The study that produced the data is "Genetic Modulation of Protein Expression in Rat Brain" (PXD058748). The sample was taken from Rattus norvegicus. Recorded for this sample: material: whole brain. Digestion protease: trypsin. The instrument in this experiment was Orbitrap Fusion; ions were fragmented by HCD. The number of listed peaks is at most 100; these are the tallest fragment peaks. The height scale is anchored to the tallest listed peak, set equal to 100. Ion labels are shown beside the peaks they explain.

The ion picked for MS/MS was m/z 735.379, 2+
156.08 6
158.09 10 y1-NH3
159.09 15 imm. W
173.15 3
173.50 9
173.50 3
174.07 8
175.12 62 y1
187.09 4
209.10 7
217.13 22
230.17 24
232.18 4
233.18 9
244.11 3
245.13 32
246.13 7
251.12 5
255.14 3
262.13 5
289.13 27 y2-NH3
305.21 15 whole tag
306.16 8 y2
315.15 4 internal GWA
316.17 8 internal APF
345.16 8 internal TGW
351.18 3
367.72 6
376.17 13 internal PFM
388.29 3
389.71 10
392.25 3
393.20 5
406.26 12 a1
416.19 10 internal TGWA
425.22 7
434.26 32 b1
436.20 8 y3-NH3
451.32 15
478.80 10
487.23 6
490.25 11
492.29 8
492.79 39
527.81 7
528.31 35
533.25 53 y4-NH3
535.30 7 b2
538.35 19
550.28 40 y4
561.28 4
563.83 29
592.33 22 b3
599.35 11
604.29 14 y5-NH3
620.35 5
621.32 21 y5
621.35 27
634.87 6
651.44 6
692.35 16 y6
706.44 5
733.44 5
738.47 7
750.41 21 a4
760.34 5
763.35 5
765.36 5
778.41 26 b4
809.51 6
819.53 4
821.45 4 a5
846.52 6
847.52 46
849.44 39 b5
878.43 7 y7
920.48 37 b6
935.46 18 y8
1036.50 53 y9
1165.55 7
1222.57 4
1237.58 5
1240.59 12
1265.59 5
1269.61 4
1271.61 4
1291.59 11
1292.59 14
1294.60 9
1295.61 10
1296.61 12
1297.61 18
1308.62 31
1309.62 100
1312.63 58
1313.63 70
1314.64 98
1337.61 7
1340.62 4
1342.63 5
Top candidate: [+304.2071]-ETGWAAPFMR, 0.99
Bonds covered: 8 of 9
Protein match: Synaptophysin (Syp, P07825)
Location: 220-229
Species: Rattus norvegicus
Order taken from the database: P7-F8
Another precursor seems to contribute: [+304.2071]-STQLLHAAAAEASLSK[+304.2071], charge 3, m/z 736.09; its peaks: 451.32 [y1] | 538.35 [y2] | 621.35 [b3] | 651.44 [y3] | 738.47 [y4] | 809.51 [y5] | 847.52 [b5]